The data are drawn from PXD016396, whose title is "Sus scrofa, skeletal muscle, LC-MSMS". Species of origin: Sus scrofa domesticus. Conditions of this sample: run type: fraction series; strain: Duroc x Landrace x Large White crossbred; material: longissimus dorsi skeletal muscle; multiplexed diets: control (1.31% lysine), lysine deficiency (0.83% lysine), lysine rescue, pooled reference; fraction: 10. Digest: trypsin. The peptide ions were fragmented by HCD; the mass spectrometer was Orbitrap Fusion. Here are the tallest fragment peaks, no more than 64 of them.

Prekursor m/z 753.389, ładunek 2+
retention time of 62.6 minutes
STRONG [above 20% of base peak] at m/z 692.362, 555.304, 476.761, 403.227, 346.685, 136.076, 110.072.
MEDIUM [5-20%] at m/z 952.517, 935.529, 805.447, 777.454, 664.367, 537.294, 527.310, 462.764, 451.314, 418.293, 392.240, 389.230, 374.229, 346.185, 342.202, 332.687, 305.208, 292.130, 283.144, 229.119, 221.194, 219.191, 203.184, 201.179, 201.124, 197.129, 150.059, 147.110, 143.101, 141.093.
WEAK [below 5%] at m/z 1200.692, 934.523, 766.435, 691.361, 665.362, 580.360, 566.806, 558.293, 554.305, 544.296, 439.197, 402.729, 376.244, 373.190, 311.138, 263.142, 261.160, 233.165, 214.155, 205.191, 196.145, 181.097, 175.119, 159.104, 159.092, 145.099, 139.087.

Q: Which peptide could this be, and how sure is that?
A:
* [+304.2054]-SYHIFYQIM (confidence 99%)

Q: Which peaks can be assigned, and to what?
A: {"Imm-H": 110.072, "Imm-Y": 136.076, "y(1)": 150.059, "internal IF-CO": 233.165, "internal IF": 261.160, "y(2)": 263.142, "internal FY-CO": 283.144, "internal YQ": 292.130, "internal FY": 311.138, "y(3)-H2O": 373.190, "b(1)": 392.240, "b(4)++": 403.227, "internal FYQ": 439.197, "b(5)++": 476.761, "a(2)": 527.310, "b(2)-H2O": 537.294, "b(2)": 555.304, "b(6)++": 558.293, "a(3)": 664.367, "b(3)": 692.362, "a(4)": 777.454, "b(4)": 805.447, "b(5)": 952.517}

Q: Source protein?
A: Myosin-4 (MYH4, Q9TV62), residues 285 to 293 (not unique: other genes encoding it, 10).

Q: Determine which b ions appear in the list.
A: b1, b2, b3, b4, b5 and b6.

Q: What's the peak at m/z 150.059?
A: m/z 150.059 is y(1): the last residue (M), charge 1+.